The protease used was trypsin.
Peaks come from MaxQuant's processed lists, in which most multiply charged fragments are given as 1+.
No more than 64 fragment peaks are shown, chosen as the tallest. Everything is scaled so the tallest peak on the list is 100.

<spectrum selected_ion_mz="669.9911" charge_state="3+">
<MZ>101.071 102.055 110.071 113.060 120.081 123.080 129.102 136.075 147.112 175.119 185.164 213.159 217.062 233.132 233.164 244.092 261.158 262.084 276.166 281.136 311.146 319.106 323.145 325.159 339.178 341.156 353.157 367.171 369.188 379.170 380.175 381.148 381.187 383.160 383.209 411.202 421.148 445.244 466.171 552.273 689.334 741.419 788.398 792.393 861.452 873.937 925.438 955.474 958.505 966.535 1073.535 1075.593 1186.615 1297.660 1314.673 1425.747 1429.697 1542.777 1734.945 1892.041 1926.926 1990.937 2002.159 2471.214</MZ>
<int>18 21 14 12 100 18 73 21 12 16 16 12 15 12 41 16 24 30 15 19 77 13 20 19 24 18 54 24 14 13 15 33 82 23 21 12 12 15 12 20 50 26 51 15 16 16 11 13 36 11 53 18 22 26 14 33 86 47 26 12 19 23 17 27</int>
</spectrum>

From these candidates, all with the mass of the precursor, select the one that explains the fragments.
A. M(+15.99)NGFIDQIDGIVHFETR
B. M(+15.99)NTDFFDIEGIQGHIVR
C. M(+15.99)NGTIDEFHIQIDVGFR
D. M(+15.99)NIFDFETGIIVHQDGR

Candidate A. Matched ions (b and y): 15 for A, 3 for B, 4 for C and 3 for D.

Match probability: 0.99
Peaks accounted for:
  101.071 Q immonium
  102.055 E immonium
  110.071 H immonium
  120.081 F immonium
  175.119 y(1)
  262.084 b(2)
  276.166 y(2)
  319.106 b(3)
  466.171 b(4)
  552.273 y(4)
  689.334 y(5)
  788.398 y(6)
  873.937 y(15)^2
  958.505 y(8)
  1073.535 y(9)
  1186.615 y(10)
  1297.660 y(11)-17
  1314.673 y(11)
  1429.697 y(12)
  1542.777 y(13)